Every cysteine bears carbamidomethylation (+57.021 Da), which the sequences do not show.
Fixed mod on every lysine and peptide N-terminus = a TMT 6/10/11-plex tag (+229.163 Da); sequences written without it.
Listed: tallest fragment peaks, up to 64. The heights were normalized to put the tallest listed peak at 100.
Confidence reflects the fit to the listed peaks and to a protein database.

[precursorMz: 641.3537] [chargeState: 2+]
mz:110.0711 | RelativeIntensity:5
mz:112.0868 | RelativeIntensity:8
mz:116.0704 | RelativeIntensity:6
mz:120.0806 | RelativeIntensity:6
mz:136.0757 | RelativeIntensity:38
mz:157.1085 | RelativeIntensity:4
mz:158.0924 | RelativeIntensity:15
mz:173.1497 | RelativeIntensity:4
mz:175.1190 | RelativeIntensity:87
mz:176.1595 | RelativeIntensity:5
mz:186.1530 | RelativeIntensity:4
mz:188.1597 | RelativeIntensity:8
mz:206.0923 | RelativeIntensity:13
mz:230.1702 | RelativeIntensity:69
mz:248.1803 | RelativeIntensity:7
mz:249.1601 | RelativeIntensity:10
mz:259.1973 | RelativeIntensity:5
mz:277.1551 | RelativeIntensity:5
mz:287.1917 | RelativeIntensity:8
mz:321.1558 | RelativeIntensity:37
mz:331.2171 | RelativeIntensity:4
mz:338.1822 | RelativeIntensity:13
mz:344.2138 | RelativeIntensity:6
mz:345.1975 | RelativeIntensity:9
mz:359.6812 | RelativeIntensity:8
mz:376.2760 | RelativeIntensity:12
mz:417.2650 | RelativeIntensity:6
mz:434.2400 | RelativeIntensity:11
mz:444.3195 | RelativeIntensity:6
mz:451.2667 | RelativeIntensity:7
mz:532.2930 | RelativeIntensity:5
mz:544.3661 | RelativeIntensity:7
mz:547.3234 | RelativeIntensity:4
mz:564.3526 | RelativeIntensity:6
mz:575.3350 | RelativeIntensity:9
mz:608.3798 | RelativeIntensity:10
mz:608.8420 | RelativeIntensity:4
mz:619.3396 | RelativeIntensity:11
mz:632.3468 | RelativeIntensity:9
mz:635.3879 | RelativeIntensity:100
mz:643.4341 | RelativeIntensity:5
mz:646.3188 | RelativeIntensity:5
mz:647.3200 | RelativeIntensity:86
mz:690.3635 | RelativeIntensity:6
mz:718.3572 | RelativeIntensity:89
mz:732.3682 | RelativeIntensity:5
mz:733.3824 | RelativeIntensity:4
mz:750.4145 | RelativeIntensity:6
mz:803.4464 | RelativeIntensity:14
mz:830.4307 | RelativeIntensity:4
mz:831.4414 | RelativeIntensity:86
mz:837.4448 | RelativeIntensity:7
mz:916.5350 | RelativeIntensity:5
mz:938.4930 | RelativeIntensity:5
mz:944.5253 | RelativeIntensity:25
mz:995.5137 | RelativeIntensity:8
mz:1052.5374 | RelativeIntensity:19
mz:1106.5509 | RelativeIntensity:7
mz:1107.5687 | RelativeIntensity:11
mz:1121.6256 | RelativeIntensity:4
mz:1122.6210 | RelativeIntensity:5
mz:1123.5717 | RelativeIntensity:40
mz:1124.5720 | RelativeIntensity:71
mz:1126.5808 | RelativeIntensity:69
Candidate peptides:
* GGTSDALLYR (near certain, 99%)
Modified residues: only the fixed ones | Calculated mass: 1280.6928 Da | Error: +0.1 ppm | Share of listed intensity explained: 67% | Observed mass: 1280.693 Da | Order taken from the database: none
Marked peaks:
- 175.12: y1 +R
- 338.18: y2 +Y
- 451.27: y3 +L
- 564.35: y4 +L
- 635.39: y5 +A
- 750.41: y6 +D
- 837.44: y7 +S
- 938.49: y8 +T
- 995.51: y9 +G
- 287.19: b1 +G
- 344.21: b2 +G
- 532.29: b4 +TS
- 647.32: b5 +D
- 718.36: b6 +A
- 831.44: b7 +L
- 944.53: b8 +L
- 157.11: y1-H2O
- 158.09: y1-NH3
- 321.16: y2-NH3
- 434.24: y3-NH3
- 547.32: y4-NH3
- 733.38: y6-NH3
- 259.20: a1
- 417.27: a3
- 690.36: a6
- 803.45: a7
- 916.54: a8
- 632.35: precursor-H2O++
- 249.16: internal LY-CO
- 277.16: internal LY
- 112.09: Imm-R-NH3
- 136.08: Imm-Y
- 230.17: tag ion

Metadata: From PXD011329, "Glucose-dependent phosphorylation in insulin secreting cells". The analysed material came from Rattus norvegicus. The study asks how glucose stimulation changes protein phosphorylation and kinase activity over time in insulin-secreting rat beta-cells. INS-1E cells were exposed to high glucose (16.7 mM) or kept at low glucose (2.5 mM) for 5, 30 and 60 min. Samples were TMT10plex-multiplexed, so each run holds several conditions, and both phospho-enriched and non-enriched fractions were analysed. Sample details: strain: INS-1E; material: cell lysate; medium: Krebs-Ringer bicarbonate HEPES buffer; multiplexed conditions: high glucose 16.7 mM and low glucose 2.5 mM at 5, 30 and 60 min. The proteins were cleaved with trypsin. The mass spectrometer used for acquisition was LTQ Orbitrap Elite.